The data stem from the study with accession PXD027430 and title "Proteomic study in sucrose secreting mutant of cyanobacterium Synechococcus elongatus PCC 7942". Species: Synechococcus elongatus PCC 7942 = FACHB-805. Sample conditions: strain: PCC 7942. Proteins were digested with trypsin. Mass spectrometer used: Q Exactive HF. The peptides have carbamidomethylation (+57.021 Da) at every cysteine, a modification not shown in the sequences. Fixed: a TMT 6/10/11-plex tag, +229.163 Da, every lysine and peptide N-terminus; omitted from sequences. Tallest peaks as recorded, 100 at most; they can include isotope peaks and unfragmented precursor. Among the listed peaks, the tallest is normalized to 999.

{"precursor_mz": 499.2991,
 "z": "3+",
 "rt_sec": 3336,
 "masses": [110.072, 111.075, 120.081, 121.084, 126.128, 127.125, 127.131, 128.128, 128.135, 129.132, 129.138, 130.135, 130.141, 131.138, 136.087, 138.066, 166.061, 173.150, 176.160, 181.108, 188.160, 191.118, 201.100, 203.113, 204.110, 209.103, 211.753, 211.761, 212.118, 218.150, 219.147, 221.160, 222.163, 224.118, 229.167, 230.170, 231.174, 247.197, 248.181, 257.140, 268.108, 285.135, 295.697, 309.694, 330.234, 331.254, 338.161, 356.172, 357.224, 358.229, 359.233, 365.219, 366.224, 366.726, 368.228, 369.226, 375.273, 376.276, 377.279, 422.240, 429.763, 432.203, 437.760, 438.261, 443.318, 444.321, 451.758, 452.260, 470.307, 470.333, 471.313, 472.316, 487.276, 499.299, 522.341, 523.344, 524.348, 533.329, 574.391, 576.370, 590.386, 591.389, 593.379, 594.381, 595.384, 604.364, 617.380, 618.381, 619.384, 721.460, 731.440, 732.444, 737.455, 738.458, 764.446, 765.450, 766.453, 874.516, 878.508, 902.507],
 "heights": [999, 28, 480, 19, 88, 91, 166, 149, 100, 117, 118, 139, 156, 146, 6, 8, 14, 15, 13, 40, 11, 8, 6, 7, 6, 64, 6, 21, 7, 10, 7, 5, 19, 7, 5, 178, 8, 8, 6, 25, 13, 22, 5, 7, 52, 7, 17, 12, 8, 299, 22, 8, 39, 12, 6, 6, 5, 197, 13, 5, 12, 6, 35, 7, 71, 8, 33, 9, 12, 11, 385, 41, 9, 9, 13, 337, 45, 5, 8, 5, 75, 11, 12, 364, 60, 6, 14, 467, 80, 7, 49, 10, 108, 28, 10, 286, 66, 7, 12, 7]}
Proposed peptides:
- QIFFHAFK - 99%
Modified residues: only the fixed ones; Elemental formula: C69[13C]8H112N14[15N]2O14; Mass error: +0.1 ppm; Intensity explained: 94%; Bond coverage: 7 of 7; Organism: Synechococcus elongatus; Neutral mass: 1494.875 Da
Peak identities: 110.072 is imm(H), 111.075 is imm(H) isotope, 120.081 is imm(F), 121.084 is imm(F) isotope, 126.128 is reporter, 127.125 is reporter, 127.131 is reporter, 128.128 is reporter, 128.135 is reporter, 129.132 is reporter, 129.138 is reporter, 130.135 is reporter, 130.141 is reporter, 131.138 is reporter, 181.108 is int HA-CO, 209.103 is int HA, 230.170 is intact tag, 231.174 is intact tag isotope, 257.140 is int FH-CO, 285.135 is int FH, 330.234 is a1, 356.172 is int FHA, 358.229 is b1, 359.233 is b1 isotope, 366.224 is y4^2, 366.726 is y4^2 isotope, 376.276 is y1, 377.279 is y1 isotope, 432.203 is int FFH, 443.318 is a2, 444.321 is a2 isotope, 451.758 is b5^2, 452.260 is b5^2 isotope, 471.313 is b2, 472.316 is b2 isotope, 487.276 is b6^2, 499.299 is precursor^3, 523.344 is y2, 524.348 is y2 isotope, 576.370 is y3-H2O, 590.386 is a3, 591.389 is a3 isotope, 594.381 is y3, 595.384 is y3 isotope, 618.381 is b3, 619.384 is b3 isotope, 731.440 is y4, 732.444 is y4 isotope, 737.455 is a4, 738.458 is a4 isotope, 765.450 is b4, 766.453 is b4 isotope, 874.516 is a5, 878.508 is y5, 902.507 is b5